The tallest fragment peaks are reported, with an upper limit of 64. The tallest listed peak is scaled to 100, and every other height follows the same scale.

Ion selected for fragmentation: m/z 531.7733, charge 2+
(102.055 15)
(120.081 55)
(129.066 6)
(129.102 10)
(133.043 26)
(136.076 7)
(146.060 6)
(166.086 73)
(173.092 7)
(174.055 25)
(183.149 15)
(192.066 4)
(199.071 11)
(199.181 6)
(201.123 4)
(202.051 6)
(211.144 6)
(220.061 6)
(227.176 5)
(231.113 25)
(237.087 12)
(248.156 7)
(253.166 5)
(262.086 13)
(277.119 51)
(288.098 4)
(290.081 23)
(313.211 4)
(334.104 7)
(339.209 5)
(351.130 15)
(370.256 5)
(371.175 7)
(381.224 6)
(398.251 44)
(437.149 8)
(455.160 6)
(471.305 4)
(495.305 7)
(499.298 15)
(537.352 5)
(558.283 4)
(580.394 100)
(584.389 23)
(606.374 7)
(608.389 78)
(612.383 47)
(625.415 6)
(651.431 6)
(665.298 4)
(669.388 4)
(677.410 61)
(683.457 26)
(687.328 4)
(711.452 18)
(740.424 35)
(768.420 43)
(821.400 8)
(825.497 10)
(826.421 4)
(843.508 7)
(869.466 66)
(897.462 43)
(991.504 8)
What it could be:
- AGLRPIC[Carbamidomethyl]EF: 0.99
Modified residues: carbamidomethylation on C7 | Formula: C47H75N13O13S | Matched intensity: 59% | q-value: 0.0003 | Source protein: Pyruvate dehydrogenase E1 component subunit beta, mitochondrial (pdhb-1, O44451) | Residues: 94-102 | Organism: Caenorhabditis elegans
Fragment ions:
| m/z | ion |
|---|---|
| 102.06 | immonium E |
| 120.08 | immonium F |
| 129.07 | b2+ |
| 133.04 | immonium C(cam) |
| 166.09 | y1+ |
| 248.16 | b5++ |
| 277.12 | y2-H2O+ |
| 370.26 | a4+ |
| 371.18 | int(PIC[Carbamidomethyl]) |
| 381.22 | b4-NH3+ |
| 398.25 | b4+ |
| 437.15 | y3-H2O+ |
| 455.16 | y3+ |
| 495.31 | b5+ |
| 580.39 | a6+ |
| 608.39 | b6+ |
| 665.30 | y5+ |
| 740.42 | a7+ |
| 768.42 | b7+ |
| 821.40 | y6+ |
| 869.47 | a8+ |
| 897.46 | b8+ |
| 991.50 | y8+ |

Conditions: The sample is from Caenorhabditis elegans. Experimental condition: strain: syp-4::ha(ie29); gfp::cosa-1(meIs8); genotype: HA-tagged SYP-4, GFP-tagged COSA-1; material: meiotic nuclei from germline; time: young adult (48 hours after L1); medium: peptone-enriched nematode growth medium with E. coli OP50; treatment: bait: anti-HA antibody (SYP-4::HA); extract: anti-HA immunoprecipitation, in-gel digestion. Proteolytic enzyme: chymotrypsin.